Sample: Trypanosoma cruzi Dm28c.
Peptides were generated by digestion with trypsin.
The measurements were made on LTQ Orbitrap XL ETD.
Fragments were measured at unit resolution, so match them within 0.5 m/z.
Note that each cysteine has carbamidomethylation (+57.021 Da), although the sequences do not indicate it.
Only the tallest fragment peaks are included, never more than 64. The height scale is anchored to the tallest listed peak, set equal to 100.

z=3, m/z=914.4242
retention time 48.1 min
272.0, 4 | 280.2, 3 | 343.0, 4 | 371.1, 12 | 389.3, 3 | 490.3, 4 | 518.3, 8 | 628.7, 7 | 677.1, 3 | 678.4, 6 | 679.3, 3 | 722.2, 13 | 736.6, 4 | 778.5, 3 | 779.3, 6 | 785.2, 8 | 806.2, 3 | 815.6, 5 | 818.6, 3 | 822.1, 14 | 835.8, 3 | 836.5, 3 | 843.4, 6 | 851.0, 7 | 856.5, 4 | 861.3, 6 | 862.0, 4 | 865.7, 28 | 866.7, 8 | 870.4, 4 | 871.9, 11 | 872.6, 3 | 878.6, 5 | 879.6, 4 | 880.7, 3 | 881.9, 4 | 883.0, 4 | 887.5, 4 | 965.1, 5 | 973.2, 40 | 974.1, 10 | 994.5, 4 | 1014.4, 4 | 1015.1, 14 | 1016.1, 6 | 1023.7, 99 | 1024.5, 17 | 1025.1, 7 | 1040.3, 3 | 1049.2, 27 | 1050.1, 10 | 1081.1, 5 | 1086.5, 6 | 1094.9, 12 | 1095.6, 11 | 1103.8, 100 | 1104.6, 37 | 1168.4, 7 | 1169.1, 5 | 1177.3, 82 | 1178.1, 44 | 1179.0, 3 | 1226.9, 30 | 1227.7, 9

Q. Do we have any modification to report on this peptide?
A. No modifications to list.

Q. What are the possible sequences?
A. ECVFCTNTSSLSVGEQAAVTGRPDR
Confidence: secure
Could also be: none in contention

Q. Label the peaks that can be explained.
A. 722.2 -> y14^2, 778.5 -> y15^2, 822.1 -> y16^2, 865.7 -> y17^2, 973.2 -> y19^2, 1023.7 -> y20^2, 1103.8 -> y21^2, 1177.3 -> y22^2, 389.3 -> b3, 836.5 -> b15^2, 371.1 -> b3-H2O, 518.3 -> b4-H2O, 1094.9 -> y21-H2O^2 or y21-NH3^2, 1226.9 -> y23^2 or b23^2

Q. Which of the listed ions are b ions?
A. b3 and b15.

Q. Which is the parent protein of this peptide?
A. Short chain 3-hydroxyacyl-CoA dehydrogenase (TCDM_04758, V5BPS0), residues 146 to 170.

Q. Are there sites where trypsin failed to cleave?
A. No, none.

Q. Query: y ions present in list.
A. y14, y15, y16, y17, y19, y20, y21 and y22.